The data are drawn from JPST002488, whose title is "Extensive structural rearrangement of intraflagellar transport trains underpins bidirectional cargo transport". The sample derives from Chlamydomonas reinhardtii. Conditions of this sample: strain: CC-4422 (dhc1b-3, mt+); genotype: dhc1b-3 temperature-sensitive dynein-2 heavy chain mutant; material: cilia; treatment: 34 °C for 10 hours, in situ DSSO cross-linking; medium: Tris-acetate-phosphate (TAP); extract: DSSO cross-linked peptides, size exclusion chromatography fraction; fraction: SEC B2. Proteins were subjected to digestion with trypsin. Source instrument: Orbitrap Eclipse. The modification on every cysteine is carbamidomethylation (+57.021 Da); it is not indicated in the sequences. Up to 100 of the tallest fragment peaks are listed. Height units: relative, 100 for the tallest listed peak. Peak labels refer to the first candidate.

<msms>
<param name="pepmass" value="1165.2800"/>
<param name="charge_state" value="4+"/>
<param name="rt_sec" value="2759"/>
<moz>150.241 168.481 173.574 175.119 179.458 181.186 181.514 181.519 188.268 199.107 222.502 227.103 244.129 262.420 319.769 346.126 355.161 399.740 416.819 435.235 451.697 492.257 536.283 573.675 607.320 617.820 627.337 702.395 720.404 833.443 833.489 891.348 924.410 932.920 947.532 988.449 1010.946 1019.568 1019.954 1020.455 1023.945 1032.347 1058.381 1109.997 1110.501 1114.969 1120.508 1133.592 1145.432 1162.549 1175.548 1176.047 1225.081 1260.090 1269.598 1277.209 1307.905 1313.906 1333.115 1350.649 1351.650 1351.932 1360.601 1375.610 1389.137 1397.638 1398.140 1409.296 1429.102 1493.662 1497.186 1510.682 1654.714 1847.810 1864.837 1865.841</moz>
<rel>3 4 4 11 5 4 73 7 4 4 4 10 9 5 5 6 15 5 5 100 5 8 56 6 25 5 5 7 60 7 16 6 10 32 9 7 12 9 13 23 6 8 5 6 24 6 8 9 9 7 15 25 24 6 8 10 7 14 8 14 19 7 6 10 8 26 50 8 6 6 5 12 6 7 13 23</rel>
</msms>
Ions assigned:
- 175.12: y1
- 435.24: y3
- 536.28: y4
- 607.32: y5
- 720.40: y6
- 833.49: y7
- 947.53: y8
- 1133.59: y10
- 1350.65: y12
- 1510.68: y13
- 1864.84: y16
- 932.92: y16²⁺
- 833.44: b7
- 1019.95: b17²⁺
- 1175.55: b20²⁺
- 1225.08: b21²⁺
- 1333.12: b23²⁺
- 1397.64: b24²⁺
- 702.40: y6-H2O
- 1493.66: y13-NH3
- 1847.81: y16-NH3
- 924.41: y16-NH3²⁺
- 1010.95: b17-H2O²⁺
- 1110.00: b19-H2O²⁺
- 1110.50: b19-NH3²⁺
- 1260.09: b22-NH3²⁺
- 1389.14: b24-NH3²⁺
- 199.11: PT internal
- 227.10: EP internal
- 244.13: KD internal
- 346.13: SEE internal
- 355.16: PEQ internal
- 627.34: PTLVSE internal
- 1020.46: b17²⁺ M+1
- 1176.05: b20²⁺ M+1
- 1351.65: y12 M+1
- 1398.14: b24²⁺ M+1
- 1865.84: y16 M+1
Best hit: FSLKDLEYQCCAHGLSEPTLVSEEPEQCGCDANILATPYR (prob. 0.90)
Modified residues: only the fixed ones
Theoretical neutral mass: 4657.0870 Da
Mass error: +0.8 ppm
Intensity explained: 70%
Species: Chlamydomonas reinhardtii
Measured neutral mass: 4657.091 Da
Residues the ladder does not order: F1-E7, Y8-E17, P18-L20, S22-E23, P25-Q27, G29-C30, D31-A32, P38-Y39